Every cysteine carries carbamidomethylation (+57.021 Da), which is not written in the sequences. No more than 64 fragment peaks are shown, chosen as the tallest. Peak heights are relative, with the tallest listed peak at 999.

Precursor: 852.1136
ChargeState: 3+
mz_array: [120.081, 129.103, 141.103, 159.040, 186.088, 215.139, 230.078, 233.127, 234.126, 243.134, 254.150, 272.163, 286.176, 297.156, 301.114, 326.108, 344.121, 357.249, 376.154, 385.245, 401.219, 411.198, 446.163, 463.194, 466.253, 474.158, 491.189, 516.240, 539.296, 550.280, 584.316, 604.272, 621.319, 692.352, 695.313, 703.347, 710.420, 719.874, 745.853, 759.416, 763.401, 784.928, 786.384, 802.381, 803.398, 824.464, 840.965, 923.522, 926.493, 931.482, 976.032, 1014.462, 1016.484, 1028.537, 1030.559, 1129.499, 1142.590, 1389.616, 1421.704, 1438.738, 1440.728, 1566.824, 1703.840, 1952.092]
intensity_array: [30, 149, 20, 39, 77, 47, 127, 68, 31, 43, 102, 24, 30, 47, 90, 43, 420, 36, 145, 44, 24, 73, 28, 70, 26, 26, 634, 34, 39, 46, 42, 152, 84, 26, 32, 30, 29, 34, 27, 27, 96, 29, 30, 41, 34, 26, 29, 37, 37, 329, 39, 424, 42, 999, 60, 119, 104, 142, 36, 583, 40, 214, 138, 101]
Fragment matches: 550.28 y5, 621.32 y6, 692.35 y7, 763.40 y8, 931.48 y10, 466.25 y10(2+), 1028.54 y11, 1142.59 y12, 1438.74 y15, 719.87 y15(2+), 1566.82 y16, 926.49 y19(2+), 976.03 y20(2+), 159.04 b1, 230.08 b2, 344.12 b3, 491.19 b4, 604.27 b5, 703.35 b6, 129.10 y1-H2O, 1421.70 y15-NH3, 326.11 b3-H2O, 474.16 b4-NH3, 786.38 b7-H2O, 463.19 a4, 186.09 int. AN, 254.15 int. VTA-H2O, 272.16 int. VTA, 286.18 int. TAI, 297.16 int. PAQ, 385.25 int. IVTA, 411.20 int. PAQN, 120.08 F immonium
ID: (+43.01)-DANFIVTAIKPAQNPPAAAASTNTK
Est. probability: 0.90
Other candidates: nothing close
Modifications: carbamylation on the N-terminus
Elemental formula: C111H180N32O37
Monoisotopic mass: 2553.3187 Da
Precursor error: +0.1 ppm
Intensity explained: 70%
Backbone bonds with an ion: 15 of 24
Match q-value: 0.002
Stretches of unproven order: T7-I9, P11-Q13, P16-A17, S21-K25

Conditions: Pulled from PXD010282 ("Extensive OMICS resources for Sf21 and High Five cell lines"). Organisms in this study: Spodoptera frugiperda and Trichoplusia ni. Sample details: strain: High Five; material: cells; extract: tryptic peptides, high pH reversed-phase prefractionated; method: MaxQuant Andromeda peak list, HCD FTMS. Proteolytic enzyme: trypsin. The software merged each recognised isotope cluster into one peak at charge 1.